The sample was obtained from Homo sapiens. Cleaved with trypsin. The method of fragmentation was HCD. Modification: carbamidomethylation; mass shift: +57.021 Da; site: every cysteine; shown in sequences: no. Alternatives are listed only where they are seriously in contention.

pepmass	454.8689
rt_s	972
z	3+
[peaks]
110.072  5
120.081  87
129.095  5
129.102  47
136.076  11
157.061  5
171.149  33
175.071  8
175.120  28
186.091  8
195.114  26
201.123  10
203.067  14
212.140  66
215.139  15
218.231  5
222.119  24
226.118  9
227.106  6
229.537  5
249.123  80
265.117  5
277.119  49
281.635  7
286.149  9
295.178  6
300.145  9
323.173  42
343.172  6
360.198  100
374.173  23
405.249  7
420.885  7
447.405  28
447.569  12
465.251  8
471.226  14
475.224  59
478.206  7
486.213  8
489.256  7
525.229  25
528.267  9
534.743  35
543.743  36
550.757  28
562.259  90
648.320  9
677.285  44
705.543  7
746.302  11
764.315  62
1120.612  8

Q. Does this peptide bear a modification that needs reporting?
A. No, there is none to report.

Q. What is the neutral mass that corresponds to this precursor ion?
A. The expression (m/z − 1.00728) × 3 evaluates to 1361.585 Da.

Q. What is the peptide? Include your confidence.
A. FEPPQSDSDGQR
Match confidence: almost certain
Lower-ranked matches: none found

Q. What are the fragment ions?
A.
y3: 360.198
y5: 562.259
Imm-F: 120.081
a2: 249.123
y7: 764.315
y4: 475.224
b2: 277.119
y6: 677.285
int(PPQ): 323.173
y10^2+: 543.743
y10-18^2+: 534.743
y1: 175.120
int(PP): 195.114
int(PPQSD): 525.229
b3: 374.173
int(SD): 203.067
b4: 471.226
y7-18: 746.302
int(PQ): 226.118
y2-17: 286.149
y9-18^2+: 486.213
int(SD-28): 175.071
y5^2+: 281.635
y3-17: 343.172

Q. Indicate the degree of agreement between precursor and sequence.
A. Computed m/z 454.8689, giving +0.1 ppm error.

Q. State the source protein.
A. U2 snRNP-associated SURP motif-containing protein (U2SURP, O15042), residues 231 to 242.